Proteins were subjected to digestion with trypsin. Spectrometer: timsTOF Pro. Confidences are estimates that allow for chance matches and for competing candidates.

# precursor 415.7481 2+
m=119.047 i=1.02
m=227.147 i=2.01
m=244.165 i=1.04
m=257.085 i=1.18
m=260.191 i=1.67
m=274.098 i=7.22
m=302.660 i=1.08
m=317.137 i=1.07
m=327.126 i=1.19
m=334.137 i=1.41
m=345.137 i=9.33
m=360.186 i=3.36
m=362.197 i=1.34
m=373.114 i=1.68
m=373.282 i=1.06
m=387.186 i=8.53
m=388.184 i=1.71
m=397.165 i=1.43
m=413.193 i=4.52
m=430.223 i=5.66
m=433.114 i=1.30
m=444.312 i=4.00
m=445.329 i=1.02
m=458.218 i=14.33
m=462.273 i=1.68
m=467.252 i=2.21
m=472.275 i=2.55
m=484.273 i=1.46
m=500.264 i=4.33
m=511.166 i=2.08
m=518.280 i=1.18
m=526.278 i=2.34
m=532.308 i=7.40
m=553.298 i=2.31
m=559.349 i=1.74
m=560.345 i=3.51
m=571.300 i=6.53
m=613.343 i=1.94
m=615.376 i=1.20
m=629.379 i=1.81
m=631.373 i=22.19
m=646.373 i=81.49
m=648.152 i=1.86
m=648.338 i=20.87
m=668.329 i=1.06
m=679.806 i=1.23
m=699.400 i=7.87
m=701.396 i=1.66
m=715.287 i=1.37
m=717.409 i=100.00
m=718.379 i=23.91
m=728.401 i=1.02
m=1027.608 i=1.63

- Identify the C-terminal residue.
  K = lysine.

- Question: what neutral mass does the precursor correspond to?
  By the relation M = (m/z − 1.00728) × 2, M is 829.482 Da.

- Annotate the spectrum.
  [(260.191, "y2+"), (373.282, "y3+"), (444.312, "y4+"), (559.349, "y5+"), (646.373, "y6+"), (717.409, "y7+"), (387.186, "b4+"), (458.218, "b5+"), (571.300, "b6+"), (699.400, "y7-H2O+"), (553.298, "b6-H2O+"), (244.165, "a3+"), (345.137, "internal-ASDA")]

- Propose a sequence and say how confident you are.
  * IASDALIK (99%)